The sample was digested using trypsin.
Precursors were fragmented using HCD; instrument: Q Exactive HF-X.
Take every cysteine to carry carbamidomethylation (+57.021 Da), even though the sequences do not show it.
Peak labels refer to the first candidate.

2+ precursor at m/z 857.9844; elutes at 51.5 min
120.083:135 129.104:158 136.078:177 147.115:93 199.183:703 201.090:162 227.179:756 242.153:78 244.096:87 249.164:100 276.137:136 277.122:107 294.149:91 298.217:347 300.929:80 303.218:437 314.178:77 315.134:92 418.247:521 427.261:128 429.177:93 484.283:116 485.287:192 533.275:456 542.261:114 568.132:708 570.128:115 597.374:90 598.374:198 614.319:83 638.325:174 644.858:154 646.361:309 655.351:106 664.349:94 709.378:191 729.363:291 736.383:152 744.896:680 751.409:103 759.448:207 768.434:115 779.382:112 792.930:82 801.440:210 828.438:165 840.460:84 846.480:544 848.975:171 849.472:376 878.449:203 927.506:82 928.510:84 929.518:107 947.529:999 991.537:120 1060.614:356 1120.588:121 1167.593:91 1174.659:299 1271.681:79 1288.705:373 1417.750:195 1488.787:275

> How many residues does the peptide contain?
Peptide length = 15 residues.

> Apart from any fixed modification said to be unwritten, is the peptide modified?
No, nothing to report.

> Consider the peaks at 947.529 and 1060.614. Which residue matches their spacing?
The gap equals 113.085 and corresponds to leucine or isoleucine (L/I), which has a residue mass of 113.084.

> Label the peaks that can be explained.
m/z 947.529: y8
m/z 227.179: b2
m/z 199.183: a2
m/z 744.896: y13(2+)
m/z 846.480: y7
m/z 418.247: y3
m/z 533.275: y4
m/z 303.218: y2
m/z 849.472: parent-17(2+)
m/z 1288.705: y11
m/z 1060.614: y9
m/z 298.217: b3
m/z 646.361: y5
m/z 1174.659: y10
m/z 1488.787: y13
m/z 801.440: y14(2+)
m/z 759.448: y6
m/z 1417.750: y12
m/z 709.378: y12(2+)
m/z 638.325: b6-17
m/z 848.975: parent-18(2+)
m/z 201.090: internal AE
m/z 129.104: y1-18
m/z 644.858: y11(2+)
m/z 736.383: y13-17(2+)
m/z 427.261: b4
m/z 768.434: b7
m/z 929.518: y8-18
m/z 655.351: b6
m/z 751.409: b7-17
m/z 147.115: y1
m/z 429.177: internal AENN
m/z 315.134: internal AEN
m/z 244.096: internal EN
m/z 792.930: y14-17(2+)
m/z 1271.681: y11-17
m/z 314.178: internal LAE

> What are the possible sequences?
LLAENNLTSLIDDRK (99%)
Probably mixed in: GALKTESDNEGYETFVVPDDIGGR (3+, m/z 857.09): b3 242.153, y7 729.363, y8 828.438, y9 927.506